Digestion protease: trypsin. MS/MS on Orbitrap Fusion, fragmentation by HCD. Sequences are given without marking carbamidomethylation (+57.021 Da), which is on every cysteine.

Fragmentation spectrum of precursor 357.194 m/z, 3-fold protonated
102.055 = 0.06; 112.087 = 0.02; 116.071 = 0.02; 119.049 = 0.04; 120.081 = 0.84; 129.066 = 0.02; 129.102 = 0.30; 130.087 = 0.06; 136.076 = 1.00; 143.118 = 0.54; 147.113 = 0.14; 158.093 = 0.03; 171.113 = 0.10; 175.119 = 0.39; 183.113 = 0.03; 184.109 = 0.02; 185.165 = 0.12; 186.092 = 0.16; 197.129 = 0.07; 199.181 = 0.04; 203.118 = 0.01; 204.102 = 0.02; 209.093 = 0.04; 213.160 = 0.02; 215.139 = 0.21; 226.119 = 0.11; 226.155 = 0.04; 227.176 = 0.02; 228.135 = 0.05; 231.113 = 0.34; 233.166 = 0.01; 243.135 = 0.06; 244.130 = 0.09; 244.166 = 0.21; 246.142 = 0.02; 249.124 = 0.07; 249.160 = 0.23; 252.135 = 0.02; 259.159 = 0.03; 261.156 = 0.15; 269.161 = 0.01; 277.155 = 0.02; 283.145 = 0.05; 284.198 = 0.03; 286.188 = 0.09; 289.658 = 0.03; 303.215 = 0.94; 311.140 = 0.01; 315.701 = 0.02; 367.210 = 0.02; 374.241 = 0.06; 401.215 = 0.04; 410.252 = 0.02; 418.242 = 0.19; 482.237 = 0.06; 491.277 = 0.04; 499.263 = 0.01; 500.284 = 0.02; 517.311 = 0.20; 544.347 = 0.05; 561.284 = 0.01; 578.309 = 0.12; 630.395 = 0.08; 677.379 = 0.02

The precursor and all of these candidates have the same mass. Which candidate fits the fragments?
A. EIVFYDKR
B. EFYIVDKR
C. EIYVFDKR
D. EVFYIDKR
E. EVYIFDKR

EFYIVDKR, choice B.

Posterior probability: 99%
Fragment ions: a1 (102.055), Imm-R-NH3 (112.087), Imm-F (120.081), Imm-Y (136.076), y1-NH3 (158.093), y1 (175.119), internal IV-CO (185.165), internal IV (213.160), internal DK (244.130), a2 (249.124), internal YI-CO (249.160), y4^2+ (259.159), internal YI (277.155), internal FY-CO (283.145), y2-NH3 (286.188), y2 (303.215), internal FY (311.140), y5^2+ (315.701), y3-NH3 (401.215), y3 (418.242), y4-NH3 (500.284), y4 (517.311), y5 (630.395)